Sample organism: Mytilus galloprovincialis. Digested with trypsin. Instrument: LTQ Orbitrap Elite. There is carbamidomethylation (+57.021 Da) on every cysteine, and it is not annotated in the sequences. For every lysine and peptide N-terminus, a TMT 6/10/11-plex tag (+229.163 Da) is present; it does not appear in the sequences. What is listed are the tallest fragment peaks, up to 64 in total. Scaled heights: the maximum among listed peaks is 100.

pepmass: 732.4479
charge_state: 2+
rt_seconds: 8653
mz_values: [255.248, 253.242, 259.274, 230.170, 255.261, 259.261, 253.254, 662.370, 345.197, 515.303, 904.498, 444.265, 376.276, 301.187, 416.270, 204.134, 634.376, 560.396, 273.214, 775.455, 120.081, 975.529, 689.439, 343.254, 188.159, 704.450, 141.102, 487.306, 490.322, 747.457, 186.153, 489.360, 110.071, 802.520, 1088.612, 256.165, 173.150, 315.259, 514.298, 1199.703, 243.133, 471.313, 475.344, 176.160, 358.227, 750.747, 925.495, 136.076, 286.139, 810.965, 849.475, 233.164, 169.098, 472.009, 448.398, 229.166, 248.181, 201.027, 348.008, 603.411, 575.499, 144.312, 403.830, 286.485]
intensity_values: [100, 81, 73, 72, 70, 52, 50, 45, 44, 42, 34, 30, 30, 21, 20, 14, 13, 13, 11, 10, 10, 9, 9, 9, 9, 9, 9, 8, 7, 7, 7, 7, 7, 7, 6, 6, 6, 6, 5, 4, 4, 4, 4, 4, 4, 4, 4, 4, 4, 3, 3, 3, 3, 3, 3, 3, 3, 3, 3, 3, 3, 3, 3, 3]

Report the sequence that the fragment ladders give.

Precursor m/z 732.4479, charge 2+, neutral mass 1462.881 Da.

y series from the C-terminal end, starting value H2O + H+ (19.018):
y1 376.276: +357.258 = K(+229.16)
y2 489.360: +113.084 = L/I
y3 560.396: +71.036 = A
y4 689.439: +129.043 = E
y5 802.520: +113.081 = L/I
Difference between MH+ and the last y ion: 661.37 = unidentified residues

b series, reading in from the N-terminus, initial value a proton (1.007):
b1 345.197: +344.190 = D with the terminal +229.16
b2 444.265: +99.068 = V
b3 515.303: +71.038 = A
b4 662.370: +147.067 = F
b5 775.455: +113.085 = L/I
b6 904.498: +129.043 = E
b7 975.529: +71.031 = A
b8 1088.612: +113.083 = L/I
What remains between the final b ion and the whole peptide (MH+, less water)? 357.27 = K(+229.16)

Result: DVAFIEAIK, 1462.880 Da (calculated). The masses do not tell L from I, so that choice is not read from the ladders.

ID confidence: firm, 99%
Peak labels:
- 376.276: y1
- 489.360: y2
- 560.396: y3
- 689.439: y4
- 802.520: y5
- 345.197: b1
- 444.265: b2
- 515.303: b3
- 662.370: b4
- 775.455: b5
- 904.498: b6
- 975.529: b7
- 1088.612: b8
- 416.270: a2
- 487.306: a3
- 634.376: a4
- 747.457: a5
- 120.081: Imm-F
- 230.170: tag ion